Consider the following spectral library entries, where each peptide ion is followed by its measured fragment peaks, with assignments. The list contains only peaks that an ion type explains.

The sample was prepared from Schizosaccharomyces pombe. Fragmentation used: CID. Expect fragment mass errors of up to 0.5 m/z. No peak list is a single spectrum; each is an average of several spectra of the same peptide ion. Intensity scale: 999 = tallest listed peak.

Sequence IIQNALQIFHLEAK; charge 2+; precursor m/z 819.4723
347.1 162 y3
460.2 307 y4
523.3 136 b5-NH3
540.3 318 b5
597.4 512 y5
744.5 999 y6
745.5 347 y6 isotope
781.6 512 b7
810.1 726 precursor-H2O^2+
857.6 568 y7
858.6 220 y7 isotope
894.4 178 b8
985.5 539 y8
986.6 276 y8 isotope
1098.7 875 y9
1099.6 206 y9 isotope
1283.7 490 y11
1284.8 169 y11 isotope
1291.7 230 b11
1420.7 671 b12
1421.7 399 b12 isotope
1492.0 111 b13
Estimated confidence: 99%

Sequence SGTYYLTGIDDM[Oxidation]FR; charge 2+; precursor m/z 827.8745
322.3 23 y2
391.2 49 b4-H2O
469.2 60 y3
554.3 138 b5-H2O
572.3 65 b5
584.3 161 y4
667.3 282 b6-H2O
685.3 109 b6
699.3 773 y5
700.4 37 y5 isotope
768.4 373 b7-H2O
769.3 33 b7-H2O isotope
786.3 173 b7
794.3 21 y6-H2O
812.4 253 y6
813.5 40 y6 isotope
818.8 225 precursor-H2O^2+
843.4 29 b8
851.4 23 y7-H2O
869.3 999 y7
870.4 79 y7 isotope
928.5 31 a9
938.4 362 b9-H2O
939.5 36 b9-H2O isotope
956.4 243 b9
957.5 30 b9 isotope
970.4 781 y8
971.4 66 y8 isotope
1053.4 38 b10-H2O
1065.5 65 y9-H2O
1071.5 79 b10
1083.4 469 y9
1084.5 46 y9 isotope
1168.4 24 b11-H2O
1186.4 38 b11
1246.5 249 y10
1247.6 35 y10 isotope
1333.5 39 b12
1409.6 23 y11
1462.6 41 b13-H2O
Estimated confidence: 99%

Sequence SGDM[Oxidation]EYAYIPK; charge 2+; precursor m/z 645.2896
226.2 83 y2-H2O
244.1 355 y2
357.3 194 y3
358.4 25 y3 isotope
520.3 124 y4
536.3 60 b5
591.4 142 y5
592.3 46 y5 isotope
636.1 595 precursor-H2O^2+
699.3 90 b6
752.3 95 b7-H2O
754.5 191 y6
755.4 42 y6 isotope
770.4 92 b7
771.5 27 b7 isotope
883.4 203 y7
933.4 243 b8
934.4 108 b8 isotope
1028.3 267 b9-H2O
1029.4 114 b9-H2O isotope
1046.3 999 b9
1047.4 326 b9 isotope
Estimated confidence: 99%

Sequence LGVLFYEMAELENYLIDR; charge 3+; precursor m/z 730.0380
272.0 20 y2-H2O
290.1 119 y2
385.1 53 y3-H2O
403.3 504 y3
404.1 39 y3 isotope
516.3 433 y4
517.3 57 y4 isotope
577.2 62 b10^2+
618.4 82 y10^2+
633.8 103 b11^2+
679.3 189 y5
684.2 88 y11^2+
693.3 195 b6
698.4 99 b12^2+
793.4 291 y6
794.4 96 y6 isotope
830.1 111 y13^2+
837.1 999 b14^2+
884.8 82 b15-H2O^2+ or b15-NH3^2+
893.6 572 b15^2+
904.4 69 y7-H2O
905.5 86 y7-NH3
922.5 188 y7
923.5 98 y7 isotope
950.1 466 b16^2+
953.3 111 b8
960.1 114 y15^2+
1018.5 25 y8-NH3
1024.6 122 b9
1035.6 77 y8
1153.4 333 b10
1154.6 110 b10 isotope
1164.6 30 y9
1266.5 165 b11
1267.7 70 b11 isotope
1395.5 101 b12
1396.5 69 b12 isotope
1672.7 42 b14
1785.7 24 b15
Estimated confidence: 99%